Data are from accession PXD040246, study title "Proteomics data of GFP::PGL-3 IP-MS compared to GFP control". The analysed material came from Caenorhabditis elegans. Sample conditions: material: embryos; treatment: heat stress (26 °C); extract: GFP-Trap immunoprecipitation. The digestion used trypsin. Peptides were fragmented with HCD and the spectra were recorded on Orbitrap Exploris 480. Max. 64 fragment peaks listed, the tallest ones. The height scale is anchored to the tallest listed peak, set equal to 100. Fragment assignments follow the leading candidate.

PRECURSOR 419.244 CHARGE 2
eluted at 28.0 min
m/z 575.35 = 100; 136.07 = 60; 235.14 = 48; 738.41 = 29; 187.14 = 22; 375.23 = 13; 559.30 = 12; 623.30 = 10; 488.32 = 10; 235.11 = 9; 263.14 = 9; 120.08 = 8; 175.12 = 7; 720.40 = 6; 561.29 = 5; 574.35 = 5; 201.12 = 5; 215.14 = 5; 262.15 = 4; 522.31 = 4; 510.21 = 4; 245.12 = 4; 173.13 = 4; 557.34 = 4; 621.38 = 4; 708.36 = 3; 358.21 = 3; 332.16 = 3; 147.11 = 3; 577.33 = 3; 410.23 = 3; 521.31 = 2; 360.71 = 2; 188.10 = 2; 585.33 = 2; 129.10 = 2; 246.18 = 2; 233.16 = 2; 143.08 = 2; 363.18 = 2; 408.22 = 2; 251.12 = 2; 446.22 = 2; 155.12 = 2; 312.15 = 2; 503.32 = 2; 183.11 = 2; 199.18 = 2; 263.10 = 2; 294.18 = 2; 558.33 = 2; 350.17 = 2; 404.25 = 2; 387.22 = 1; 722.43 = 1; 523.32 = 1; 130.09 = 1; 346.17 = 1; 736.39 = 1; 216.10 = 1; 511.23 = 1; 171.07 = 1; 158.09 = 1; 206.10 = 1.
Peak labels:
- 175.12: y1
- 262.15: y2
- 375.23: y3
- 488.32: y4
- 575.35: y5
- 738.41: y6
- 263.14: b2
- 350.17: b3
- 158.09: y1-NH3
- 245.12: y2-NH3
- 358.21: y3-NH3
- 557.34: y5-H2O
- 720.40: y6-H2O
- 360.71: y6-H2O++
- 332.16: b3-H2O
- 558.33: b5-H2O
- 235.14: a2
- 173.13: internal SI-CO
- 183.11: internal SI-H2O
- 201.12: internal SI
- 136.07: immonium Y
Interpretation: VYSIISR
Conf.: confident, 99%
Modifications: none; Calculated monoisotopic mass: 836.4756 Da; Bond coverage: 6 of 6; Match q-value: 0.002; Protein: Disks large homolog 1 (dlg-1, G5ECY0); Species: Caenorhabditis elegans; Observed mass: 836.473 Da; Stretches of unproven order: none